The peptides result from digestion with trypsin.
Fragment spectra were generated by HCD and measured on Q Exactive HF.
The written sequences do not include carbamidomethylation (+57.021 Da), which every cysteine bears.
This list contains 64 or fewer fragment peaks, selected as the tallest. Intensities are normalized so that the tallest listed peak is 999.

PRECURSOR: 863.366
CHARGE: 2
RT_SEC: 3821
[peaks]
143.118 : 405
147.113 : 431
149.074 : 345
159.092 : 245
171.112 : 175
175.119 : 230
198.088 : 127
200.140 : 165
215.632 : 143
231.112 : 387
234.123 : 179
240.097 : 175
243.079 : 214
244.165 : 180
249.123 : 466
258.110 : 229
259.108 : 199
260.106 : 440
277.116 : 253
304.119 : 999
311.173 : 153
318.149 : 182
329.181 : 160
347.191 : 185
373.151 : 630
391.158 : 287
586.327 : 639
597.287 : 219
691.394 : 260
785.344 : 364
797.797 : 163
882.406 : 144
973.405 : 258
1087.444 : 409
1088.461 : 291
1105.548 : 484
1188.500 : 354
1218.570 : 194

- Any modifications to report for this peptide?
  No, there is none to report.

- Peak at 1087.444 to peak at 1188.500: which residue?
  The match is threonine (T): gap 101.056, residue mass 101.048.

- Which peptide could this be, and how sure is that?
  1. EFNFTNGMGMSYEAK 99%

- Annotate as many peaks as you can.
  147.113: y1
200.140: y2-18
249.123: a2
259.108: b2-18
277.116: b2
329.181: y3-18
347.191: y3
373.151: b3-18
391.158: b3
597.287: y5
785.344: y7
973.405: y9
1087.444: y10
1188.500: y11

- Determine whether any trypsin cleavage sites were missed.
  It has none.

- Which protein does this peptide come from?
  Trans-1,2-dihydrobenzene-1,2-diol dehydrogenase (DHDH, Q148L6), residues 277 to 291.